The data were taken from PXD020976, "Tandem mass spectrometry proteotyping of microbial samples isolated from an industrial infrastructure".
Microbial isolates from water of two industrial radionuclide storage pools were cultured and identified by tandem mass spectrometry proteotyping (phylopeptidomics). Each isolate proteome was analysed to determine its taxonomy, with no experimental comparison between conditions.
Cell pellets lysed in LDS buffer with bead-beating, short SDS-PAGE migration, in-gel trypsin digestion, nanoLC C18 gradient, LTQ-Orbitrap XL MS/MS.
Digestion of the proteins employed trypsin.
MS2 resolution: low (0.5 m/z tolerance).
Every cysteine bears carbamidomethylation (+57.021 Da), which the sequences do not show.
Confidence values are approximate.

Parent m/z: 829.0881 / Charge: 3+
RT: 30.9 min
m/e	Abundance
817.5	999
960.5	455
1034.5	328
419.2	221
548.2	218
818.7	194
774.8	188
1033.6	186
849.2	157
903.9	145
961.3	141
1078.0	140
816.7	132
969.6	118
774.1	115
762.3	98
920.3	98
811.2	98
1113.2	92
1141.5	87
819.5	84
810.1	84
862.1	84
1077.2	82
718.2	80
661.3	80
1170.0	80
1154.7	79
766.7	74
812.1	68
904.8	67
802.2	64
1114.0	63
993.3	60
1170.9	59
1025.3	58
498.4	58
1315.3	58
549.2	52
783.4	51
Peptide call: FLSAGEIVIQDAASYASTLESQGK (good)
Elemental formula: C109H173N27O39 | Backbone bonds with an ion: 9 of 23 | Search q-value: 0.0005 | From protein: Glycine--tRNA ligase beta subunit (glyS, B2UFN5)
What each peak is: 419.2: y4 or b4, 548.2: y5, 549.2: y5+i, 661.3: y6, 718.2: b7, 762.3: y7, 774.8: b15-18^2 or b15-17^2, 783.4: b15^2, 810.1: b16-18^2, 817.5: b8, 818.7: b8+i, 849.2: y8, 903.9: b18-18^2, 920.3: y9, 960.5: b19-18^2, 969.6: b19^2, 1034.5: y20^2 or b20^2, 1113.2: y22^2, 1141.5: b22^2